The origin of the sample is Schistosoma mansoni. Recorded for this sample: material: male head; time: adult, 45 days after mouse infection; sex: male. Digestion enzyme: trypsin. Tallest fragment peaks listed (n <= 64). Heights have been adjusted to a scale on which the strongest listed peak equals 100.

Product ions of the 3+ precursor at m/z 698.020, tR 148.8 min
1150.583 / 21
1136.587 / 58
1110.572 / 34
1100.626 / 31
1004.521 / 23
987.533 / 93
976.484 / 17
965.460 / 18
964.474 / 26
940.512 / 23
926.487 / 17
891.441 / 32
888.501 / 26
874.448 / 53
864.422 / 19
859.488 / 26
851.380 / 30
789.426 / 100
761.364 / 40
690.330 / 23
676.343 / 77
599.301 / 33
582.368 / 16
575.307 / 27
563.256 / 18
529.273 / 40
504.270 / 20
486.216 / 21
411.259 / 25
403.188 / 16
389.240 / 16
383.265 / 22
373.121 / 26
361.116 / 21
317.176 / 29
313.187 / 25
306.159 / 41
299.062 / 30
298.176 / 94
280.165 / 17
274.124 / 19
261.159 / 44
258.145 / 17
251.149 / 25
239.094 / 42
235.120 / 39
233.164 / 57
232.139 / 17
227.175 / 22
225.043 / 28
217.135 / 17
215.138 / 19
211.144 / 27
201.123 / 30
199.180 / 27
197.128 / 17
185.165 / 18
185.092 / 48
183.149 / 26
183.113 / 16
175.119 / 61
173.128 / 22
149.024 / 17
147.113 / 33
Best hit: HPWFSVDLPSHLFPQER - 90%
Matched intensity: 27%
Protein match: non-specific serine/threonine protein kinase (A0A3G6V9T0)
Protein positions: 269-285
Species: Schistosoma mansoni
Labelled peaks:
1150.583 / 21 = ?
1136.587 / 58 = ?
1110.572 / 34 = y9
1100.626 / 31 = ?
1004.521 / 23 = ?
987.533 / 93 = ?
976.484 / 17 = ?
965.460 / 18 = ?
964.474 / 26 = b8-H2O
940.512 / 23 = ?
926.487 / 17 = y7
891.441 / 32 = ?
888.501 / 26 = ?
874.448 / 53 = ?
864.422 / 19 = ?
859.488 / 26 = ?
851.380 / 30 = b7-H2O
789.426 / 100 = y6
761.364 / 40 = ?
690.330 / 23 = ?
676.343 / 77 = y5
599.301 / 33 = ?
582.368 / 16 = ?
575.307 / 27 = ?
563.256 / 18 = ?
529.273 / 40 = y4
504.270 / 20 = ?
486.216 / 21 = ?
411.259 / 25 = ?
403.188 / 16 = b3-H2O
389.240 / 16 = ?
383.265 / 22 = ?
373.121 / 26 = ?
361.116 / 21 = ?
317.176 / 29 = ?
313.187 / 25 = ?
306.159 / 41 = ?
299.062 / 30 = ?
298.176 / 94 = int(LPS)
280.165 / 17 = int(LPS-H2O)
274.124 / 19 = ?
261.159 / 44 = ?
258.145 / 17 = ?
251.149 / 25 = ?
239.094 / 42 = ?
235.120 / 39 = b2
233.164 / 57 = ?
232.139 / 17 = ?
227.175 / 22 = ?
225.043 / 28 = ?
217.135 / 17 = ?
215.138 / 19 = ?
211.144 / 27 = ?
201.123 / 30 = ?
199.180 / 27 = ?
197.128 / 17 = ?
185.165 / 18 = ?
185.092 / 48 = ?
183.149 / 26 = ?
183.113 / 16 = ?
175.119 / 61 = y1
173.128 / 22 = ?
149.024 / 17 = ?
147.113 / 33 = ?